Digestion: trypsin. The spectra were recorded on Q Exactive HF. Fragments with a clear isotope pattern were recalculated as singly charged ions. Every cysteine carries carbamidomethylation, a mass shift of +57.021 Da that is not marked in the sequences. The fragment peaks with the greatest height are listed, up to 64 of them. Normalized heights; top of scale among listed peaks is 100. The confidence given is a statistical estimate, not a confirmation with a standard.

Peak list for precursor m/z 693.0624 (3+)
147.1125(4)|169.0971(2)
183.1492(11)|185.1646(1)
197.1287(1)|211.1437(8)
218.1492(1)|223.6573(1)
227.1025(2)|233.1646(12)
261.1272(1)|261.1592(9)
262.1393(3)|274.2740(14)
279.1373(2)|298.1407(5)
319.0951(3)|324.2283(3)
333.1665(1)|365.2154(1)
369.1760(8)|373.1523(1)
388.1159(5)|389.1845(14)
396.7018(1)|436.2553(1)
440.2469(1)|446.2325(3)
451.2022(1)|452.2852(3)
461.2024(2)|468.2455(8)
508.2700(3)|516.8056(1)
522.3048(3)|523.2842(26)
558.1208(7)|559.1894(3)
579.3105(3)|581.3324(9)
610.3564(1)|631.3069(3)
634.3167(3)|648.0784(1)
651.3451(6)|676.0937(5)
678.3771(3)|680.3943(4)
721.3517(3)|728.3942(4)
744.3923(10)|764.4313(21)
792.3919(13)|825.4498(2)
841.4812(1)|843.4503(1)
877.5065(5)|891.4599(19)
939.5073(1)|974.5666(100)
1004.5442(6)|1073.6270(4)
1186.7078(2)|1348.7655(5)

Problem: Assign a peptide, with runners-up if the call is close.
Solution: FIYPAEAVLVPILQSAFAK (0.99)

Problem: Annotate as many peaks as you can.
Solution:
y9: 974.5666
y5: 523.2842
y7: 764.4313
b8: 891.4599
b7: 792.3919
a2: 233.1646
PI-CO internal: 183.1492
b2: 261.1592
PAEAVL internal: 581.3324
PAEAV internal: 468.2455
PAEA internal: 369.1760
PI internal: 211.1437
b9: 1004.5442
y6: 651.3451
y8: 877.5065
PAE internal: 298.1407
y10: 1073.6270
y1: 147.1125
PIL internal: 324.2283
PILQ internal: 452.2852
y6-NH3: 634.3167
b6: 721.3517
PA internal: 169.0971
y11: 1186.7078
YPAE internal: 461.2024
y4: 436.2553
PILQSA internal: 610.3564
y2: 218.1492
y3: 365.2154
VP internal: 197.1287

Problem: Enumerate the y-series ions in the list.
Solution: y1, y2, y3, y4, y5, y6, y7, y8, y9, y10 and y11.

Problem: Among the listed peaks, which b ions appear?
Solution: b2, b6, b7, b8 and b9.